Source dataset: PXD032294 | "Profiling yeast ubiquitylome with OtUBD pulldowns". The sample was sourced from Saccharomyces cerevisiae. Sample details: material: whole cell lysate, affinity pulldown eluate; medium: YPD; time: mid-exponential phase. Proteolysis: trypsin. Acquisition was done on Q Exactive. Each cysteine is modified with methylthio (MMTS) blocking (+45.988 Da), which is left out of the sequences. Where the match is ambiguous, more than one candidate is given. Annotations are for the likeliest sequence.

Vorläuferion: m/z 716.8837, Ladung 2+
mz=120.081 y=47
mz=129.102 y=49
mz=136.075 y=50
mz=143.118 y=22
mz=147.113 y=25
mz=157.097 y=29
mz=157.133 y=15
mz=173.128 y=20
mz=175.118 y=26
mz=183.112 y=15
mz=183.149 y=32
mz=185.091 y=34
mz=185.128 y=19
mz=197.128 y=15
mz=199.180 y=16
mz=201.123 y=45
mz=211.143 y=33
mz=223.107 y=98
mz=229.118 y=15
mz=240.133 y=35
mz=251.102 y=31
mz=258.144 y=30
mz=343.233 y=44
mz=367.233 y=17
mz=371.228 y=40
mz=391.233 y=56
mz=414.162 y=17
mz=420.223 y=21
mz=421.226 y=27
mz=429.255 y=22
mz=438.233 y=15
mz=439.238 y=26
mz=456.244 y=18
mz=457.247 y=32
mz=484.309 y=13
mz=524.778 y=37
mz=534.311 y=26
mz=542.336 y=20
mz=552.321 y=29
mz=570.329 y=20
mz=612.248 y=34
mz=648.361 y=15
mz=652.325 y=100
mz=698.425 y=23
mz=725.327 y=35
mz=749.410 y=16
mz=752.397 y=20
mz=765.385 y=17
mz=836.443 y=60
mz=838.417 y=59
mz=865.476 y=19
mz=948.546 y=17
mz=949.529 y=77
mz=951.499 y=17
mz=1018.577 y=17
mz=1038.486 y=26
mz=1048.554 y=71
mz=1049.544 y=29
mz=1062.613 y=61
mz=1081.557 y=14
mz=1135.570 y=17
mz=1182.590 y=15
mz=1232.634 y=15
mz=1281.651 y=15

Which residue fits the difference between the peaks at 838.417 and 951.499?
Observed 113.082, residue mass 113.084, matched to leucine or isoleucine (L/I).

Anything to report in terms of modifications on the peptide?
Negative.

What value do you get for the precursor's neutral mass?
First m/z − 1.00728, then × 2: 1431.753 Da.

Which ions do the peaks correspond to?
147.113: y1 +K
612.248: y6
725.327: y7 +L
838.417: y8 +L
951.499: y9 +I
1048.554: y10 +P
524.778: y10(2+)
1135.570: y11 +S
1232.634: y12 +P
201.123: b2 +LS
129.102: y1-H2O
183.112: b2-H2O
1062.613: b11-H2O
173.128: a2

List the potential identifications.
#1 LSPSPILLTSAGCK | 0.99

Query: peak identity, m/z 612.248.
Ion: y6. m/z: 612.248. Corresponds to the last 6 residues (TSAGCK), charge 1+.

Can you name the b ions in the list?
b2.

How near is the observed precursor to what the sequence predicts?
The expected m/z is 716.8806, making the error +4.4 ppm.

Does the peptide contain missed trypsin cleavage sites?
Missed sites: 0.